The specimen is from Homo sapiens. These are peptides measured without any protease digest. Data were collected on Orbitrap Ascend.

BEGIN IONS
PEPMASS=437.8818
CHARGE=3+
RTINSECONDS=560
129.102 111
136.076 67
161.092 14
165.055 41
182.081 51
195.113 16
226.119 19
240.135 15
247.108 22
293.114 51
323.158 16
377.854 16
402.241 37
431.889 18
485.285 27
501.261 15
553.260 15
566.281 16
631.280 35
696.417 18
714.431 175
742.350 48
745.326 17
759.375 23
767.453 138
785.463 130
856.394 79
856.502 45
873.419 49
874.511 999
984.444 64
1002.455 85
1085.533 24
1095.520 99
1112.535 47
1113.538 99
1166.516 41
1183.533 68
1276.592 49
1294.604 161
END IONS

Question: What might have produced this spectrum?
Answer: KSRGNTDNKEY
Confidence: confident, 99%
Lower-ranked matches: none in contention

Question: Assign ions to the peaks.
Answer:
182.081: y1
553.260: y4
1183.533: y10
759.375: b7
873.419: b8
501.261: b9^2
293.114: y2-H2O
1166.516: y10-NH3
742.350: b7-NH3
856.394: b8-NH3
1113.538: b10-NH3
136.076: Imm-Y

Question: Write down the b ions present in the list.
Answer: b7, b8 and b9.

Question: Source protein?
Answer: Mortality factor 4-like protein 1 (MORF4L1, Q9UBU8), residues 241 to 251.

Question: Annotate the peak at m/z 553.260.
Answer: Peak at m/z 553.260, assigned y4: the last 4 residues (NKEY), charge 1+.

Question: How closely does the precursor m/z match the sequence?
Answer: A theoretical m/z of 437.8811 puts the error at +1.6 ppm.